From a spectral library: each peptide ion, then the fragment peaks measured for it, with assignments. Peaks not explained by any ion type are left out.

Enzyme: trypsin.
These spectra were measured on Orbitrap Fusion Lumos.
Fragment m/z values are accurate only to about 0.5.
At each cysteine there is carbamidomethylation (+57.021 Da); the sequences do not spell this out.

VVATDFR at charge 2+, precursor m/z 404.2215
120.08|12 Imm-F
158.10|8 y1-NH3
171.15|87 a2
175.12|28 y1
199.15|21 b2
270.12|6 b3
305.15|10 y2-NH3 or y5²⁺
322.17|100 y2
538.29|8 y4
591.31|6 y5-H2O
609.33|67 y5
610.27|24 y5 M+1
708.41|15 y6
709.33|9 y6 M+1
Probability correct: 99%

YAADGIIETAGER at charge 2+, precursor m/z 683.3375
175.12|27 y1
207.12|84 a2
235.11|100 b2
533.24|26 y5
662.34|50 y6
775.34|95 y7
888.52|19 y8
945.44|41 y9
1060.45|63 y10
1131.64|62 y11
1132.64|36 y11 M+1
Probability correct: 99%

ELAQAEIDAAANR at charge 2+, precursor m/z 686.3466
175.12|35 y1
215.14|49 a2
243.14|39 b2
502.29|41 y5
617.33|46 y6
730.34|49 y7
859.48|63 y8
860.39|18 y8 M+1
930.52|100 y9
931.40|34 y9 M+1
1058.45|25 y10
Probability correct: 99%

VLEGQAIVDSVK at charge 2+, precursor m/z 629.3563
147.12|13 y1
185.17|100 a2
200.10|8 b4²⁺
213.17|51 b2
314.11|9 a3
333.22|27 y3
448.26|43 y4
449.22|9 y4 M+1
547.33|45 y5
660.42|22 y6
711.31|28 b7
731.47|32 y7
916.56|35 y9
917.45|21 y9 M+1
1027.60|10 y10-H2O
1045.62|42 y10
1046.48|21 y10 M+1
Probability correct: 99%

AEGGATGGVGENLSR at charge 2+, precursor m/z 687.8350
173.10|37 a2
175.12|14 y1
201.09|25 b2
297.13|12 b4-H2O
315.14|12 b4
489.30|14 y4
618.29|9 y5
675.38|71 y6
676.30|18 y6 M+1
774.45|19 y7
831.48|38 y8
832.48|15 y8 M+1
888.50|100 y9
889.39|33 y9 M+1
989.56|79 y10
990.43|34 y10 M+1
1060.59|10 y11
1117.62|11 y12
1174.66|37 y13
1175.49|19 y13 M+1
Probability correct: 99%

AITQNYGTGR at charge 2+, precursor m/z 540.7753
157.14|84 a2
185.13|29 b2
390.22|38 y4
553.30|35 y5
554.25|8 y5 M+1
650.31|9 y6-NH3
667.35|80 y6
668.28|27 y6 M+1
778.38|14 y7-NH3
795.42|22 y7
796.41|14 y7 M+1
896.47|100 y8
897.36|33 y8 M+1
Probability correct: 99%